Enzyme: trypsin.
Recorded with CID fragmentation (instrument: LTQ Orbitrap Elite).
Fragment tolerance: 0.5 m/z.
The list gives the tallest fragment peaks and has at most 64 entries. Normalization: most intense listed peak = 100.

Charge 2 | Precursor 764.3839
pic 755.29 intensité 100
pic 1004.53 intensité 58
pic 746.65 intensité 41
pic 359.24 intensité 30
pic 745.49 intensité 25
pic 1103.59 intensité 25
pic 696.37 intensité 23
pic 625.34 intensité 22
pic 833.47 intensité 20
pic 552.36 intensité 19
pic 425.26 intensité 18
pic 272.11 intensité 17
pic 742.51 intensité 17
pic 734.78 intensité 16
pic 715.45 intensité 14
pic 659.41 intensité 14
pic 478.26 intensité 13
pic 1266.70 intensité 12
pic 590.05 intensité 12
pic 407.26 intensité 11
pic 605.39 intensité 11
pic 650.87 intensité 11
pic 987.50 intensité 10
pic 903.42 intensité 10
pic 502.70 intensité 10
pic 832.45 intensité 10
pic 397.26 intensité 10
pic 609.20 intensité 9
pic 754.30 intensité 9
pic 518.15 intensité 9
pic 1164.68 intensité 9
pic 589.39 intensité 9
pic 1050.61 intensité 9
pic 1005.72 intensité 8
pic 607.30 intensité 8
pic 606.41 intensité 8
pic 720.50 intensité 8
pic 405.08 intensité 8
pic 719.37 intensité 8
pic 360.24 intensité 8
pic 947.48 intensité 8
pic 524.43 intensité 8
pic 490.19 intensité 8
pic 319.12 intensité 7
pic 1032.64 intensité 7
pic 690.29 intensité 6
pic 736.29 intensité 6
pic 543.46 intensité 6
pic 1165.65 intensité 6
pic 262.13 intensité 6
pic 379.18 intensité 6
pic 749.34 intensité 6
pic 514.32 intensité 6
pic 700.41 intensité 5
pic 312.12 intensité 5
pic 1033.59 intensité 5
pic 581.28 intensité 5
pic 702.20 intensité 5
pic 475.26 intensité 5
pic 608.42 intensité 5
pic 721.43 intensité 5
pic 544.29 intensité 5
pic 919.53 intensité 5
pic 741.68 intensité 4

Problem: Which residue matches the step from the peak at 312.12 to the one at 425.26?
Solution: The difference is 113.14, which corresponds to leucine or isoleucine (L/I), residue mass 113.08.

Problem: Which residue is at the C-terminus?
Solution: Arginine, R.

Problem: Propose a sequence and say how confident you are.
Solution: (-17.03)-QVTIVGNHAFSESR [99%]

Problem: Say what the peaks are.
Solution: [(262.13, "y2"), (312.12, "b3"), (397.26, "a4"), (407.26, "b4-H2O"), (425.26, "b4"), (478.26, "y4"), (502.70, "y9^2"), (524.43, "b5"), (552.36, "y10^2"), (581.28, "b6"), (607.30, "y5-H2O"), (625.34, "y5"), (659.41, "y12^2"), (696.37, "y6"), (755.29, "precursor-H2O^2"), (832.45, "b8"), (833.47, "y7"), (903.42, "b9"), (947.48, "y8"), (987.50, "y9-NH3"), (1004.53, "y9"), (1005.72, "y9 M+1"), (1032.64, "b10-H2O"), (1050.61, "b10"), (1103.59, "y10"), (1266.70, "b12")]

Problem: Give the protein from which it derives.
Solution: Outer membrane protein assembly factor BamA (bamA, A0A1E7YJW5), residues 190 to 203.

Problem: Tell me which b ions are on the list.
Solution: b3, b4, b5, b6, b8, b9, b10 and b12.